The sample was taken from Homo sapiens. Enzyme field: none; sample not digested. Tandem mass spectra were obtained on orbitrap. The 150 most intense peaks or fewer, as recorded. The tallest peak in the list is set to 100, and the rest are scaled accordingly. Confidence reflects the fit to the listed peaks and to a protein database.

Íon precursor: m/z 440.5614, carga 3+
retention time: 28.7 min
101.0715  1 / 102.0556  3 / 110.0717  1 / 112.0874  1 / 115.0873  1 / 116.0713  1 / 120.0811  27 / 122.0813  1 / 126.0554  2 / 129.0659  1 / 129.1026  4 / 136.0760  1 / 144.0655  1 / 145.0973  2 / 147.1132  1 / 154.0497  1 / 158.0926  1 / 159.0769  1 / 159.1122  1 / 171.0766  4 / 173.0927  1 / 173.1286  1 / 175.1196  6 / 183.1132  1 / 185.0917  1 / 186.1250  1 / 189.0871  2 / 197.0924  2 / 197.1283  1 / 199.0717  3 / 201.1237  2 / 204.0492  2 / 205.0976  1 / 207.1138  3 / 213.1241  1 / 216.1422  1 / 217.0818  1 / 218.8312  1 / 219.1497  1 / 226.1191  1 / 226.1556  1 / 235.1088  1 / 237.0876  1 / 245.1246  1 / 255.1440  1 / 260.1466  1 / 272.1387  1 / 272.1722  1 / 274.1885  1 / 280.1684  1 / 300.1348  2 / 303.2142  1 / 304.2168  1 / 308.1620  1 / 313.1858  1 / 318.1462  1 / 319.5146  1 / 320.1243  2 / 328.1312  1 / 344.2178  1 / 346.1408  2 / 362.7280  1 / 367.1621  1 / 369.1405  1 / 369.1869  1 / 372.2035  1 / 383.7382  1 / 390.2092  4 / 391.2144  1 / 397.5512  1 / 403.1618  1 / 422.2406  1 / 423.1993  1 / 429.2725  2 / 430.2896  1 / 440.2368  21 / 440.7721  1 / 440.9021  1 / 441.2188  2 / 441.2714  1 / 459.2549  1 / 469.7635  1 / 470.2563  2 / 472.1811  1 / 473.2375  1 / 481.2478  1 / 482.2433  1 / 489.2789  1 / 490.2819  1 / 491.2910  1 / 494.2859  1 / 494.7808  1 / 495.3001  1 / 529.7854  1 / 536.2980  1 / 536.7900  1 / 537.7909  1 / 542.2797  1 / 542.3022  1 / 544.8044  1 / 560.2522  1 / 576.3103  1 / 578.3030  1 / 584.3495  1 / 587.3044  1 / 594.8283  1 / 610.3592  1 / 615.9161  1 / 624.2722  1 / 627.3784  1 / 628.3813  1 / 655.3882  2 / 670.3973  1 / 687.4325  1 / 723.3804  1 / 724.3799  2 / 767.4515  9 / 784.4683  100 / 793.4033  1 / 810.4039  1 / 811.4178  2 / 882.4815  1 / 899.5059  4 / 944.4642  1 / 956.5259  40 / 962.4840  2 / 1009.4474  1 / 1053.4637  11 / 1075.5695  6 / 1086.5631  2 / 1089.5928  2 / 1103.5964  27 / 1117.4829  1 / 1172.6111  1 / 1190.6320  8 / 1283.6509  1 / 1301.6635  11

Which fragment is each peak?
{"175.12": "y1", "274.19": "y2", "430.29": "y3", "280.17": "y4++", "687.43": "y5", "344.22": "y5++", "784.47": "y6", "899.51": "y7", "956.53": "y8", "319.51": "y8+++", "1103.60": "y9", "1190.63": "y10", "217.08": "b2", "158.09": "y1-NH3", "542.30": "y4-NH3", "670.40": "y5-NH3", "767.45": "y6-NH3", "383.74": "y6-H2O++", "882.48": "y7-NH3", "469.76": "y8-H2O++", "470.26": "y8-NH3++", "1086.56": "y9-NH3", "1172.61": "y10-H2O", "587.30": "y10-NH3++", "199.07": "b2-H2O", "346.14": "b3-H2O", "403.16": "b4-H2O", "102.06": "a1", "189.09": "a2", "205.10": "int FG", "207.11": "int SF-CO", "226.16": "int PK", "235.11": "int SF", "320.12": "int FGD", "112.09": "imm. R-NH3", "120.08": "imm. F"}

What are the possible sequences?
ESFGDPKERVR [high]